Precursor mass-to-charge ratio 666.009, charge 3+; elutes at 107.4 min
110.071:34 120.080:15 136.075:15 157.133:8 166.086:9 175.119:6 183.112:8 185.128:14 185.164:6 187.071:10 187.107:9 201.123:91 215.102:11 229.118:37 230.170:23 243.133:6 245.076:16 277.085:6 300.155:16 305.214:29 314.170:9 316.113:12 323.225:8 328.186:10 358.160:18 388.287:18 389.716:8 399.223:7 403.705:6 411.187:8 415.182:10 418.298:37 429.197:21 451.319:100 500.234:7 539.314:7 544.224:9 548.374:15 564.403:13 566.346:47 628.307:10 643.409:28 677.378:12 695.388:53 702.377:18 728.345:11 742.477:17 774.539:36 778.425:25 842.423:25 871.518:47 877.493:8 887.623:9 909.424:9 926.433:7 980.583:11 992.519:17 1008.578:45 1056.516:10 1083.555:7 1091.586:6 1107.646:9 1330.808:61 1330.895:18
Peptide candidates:
#1 DLADELALVDVM[+15.9949]EDK[+304.2071] - 0.99
Modified residues: oxidation on M12 and a TMTpro tag on K15 | Elemental formula: C79[13C]7H143N17[15N]2O32S | Monoisotopic mass: 1995.0043 Da | Share of listed intensity explained: 47% | Cleavages seen: 10 of 14 | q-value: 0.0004 | From protein: L-lactate dehydrogenase A chain (Ldha, P06151) | Protein's organism: Mus musculus | Neutral mass: 1995.005 Da
Ion assignments:
| m/z | ion |
|---|---|
| 201.123 | a2 |
| 229.118 | b2 |
| 300.155 | b3 |
| 305.214 | cleaved tag |
| 314.170 | internal-ELA |
| 316.113 | internal-ADE |
| 328.186 | internal-LVD |
| 358.160 | internal-DEL |
| 399.223 | internal-ALVD |
| 415.182 | b4 |
| 429.197 | internal-LADE |
| 451.319 | y1 |
| 544.224 | b5 |
| 566.346 | y2 |
| 677.378 | y3-H2O |
| 695.388 | y3 |
| 728.345 | b7 |
| 778.425 | y4-CH4SO |
| 842.423 | y4 |
| 877.493 | y5-CH4SO |
| 992.519 | y6-CH4SO |
| 1056.516 | y6 |
| 1091.586 | y7-CH4SO |

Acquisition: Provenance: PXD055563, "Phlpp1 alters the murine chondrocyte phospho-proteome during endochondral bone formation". The sample was prepared from Mus musculus. Digestion: trypsin. Recorded on Orbitrap Fusion Lumos.